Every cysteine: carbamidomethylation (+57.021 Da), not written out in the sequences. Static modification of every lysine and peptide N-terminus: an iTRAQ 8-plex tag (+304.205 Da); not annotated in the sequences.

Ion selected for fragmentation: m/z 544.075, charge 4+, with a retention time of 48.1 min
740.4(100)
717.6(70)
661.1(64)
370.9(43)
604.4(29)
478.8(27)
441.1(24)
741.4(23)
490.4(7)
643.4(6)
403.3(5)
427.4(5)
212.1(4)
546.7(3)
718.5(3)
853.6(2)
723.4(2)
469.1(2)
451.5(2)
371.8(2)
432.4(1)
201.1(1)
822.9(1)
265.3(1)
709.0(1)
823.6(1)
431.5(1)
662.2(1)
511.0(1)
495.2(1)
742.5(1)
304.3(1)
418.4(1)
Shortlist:
- ELKIDIIPNPQER 0.99
Elemental formula: C83[13C]14H165N25[15N]2O28; Monoisotopic mass: 2172.2728 Da; Bonds covered: 6 of 12; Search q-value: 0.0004; Neutral mass: 2172.271 Da; Stretches of unproven order: E1-K3, N9-R13
Ion assignments:
370.9 y6++
427.4 y7++
490.4 b3++
546.7 b4++
604.4 b5++
643.4 y5
661.1 b6++
717.6 b7++
740.4 y6
741.4 y6 isotope

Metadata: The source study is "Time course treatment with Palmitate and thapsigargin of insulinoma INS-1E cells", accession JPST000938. The sample material stems from Rattus rattus. Sample conditions: material: INS-1E insulinoma cells; strain: INS-1E. The enzyme used for digestion was trypsin. Instrument: LTQ Orbitrap Velos; fragmentation: CID. Fragments were measured at unit resolution, so match them within 0.5 m/z.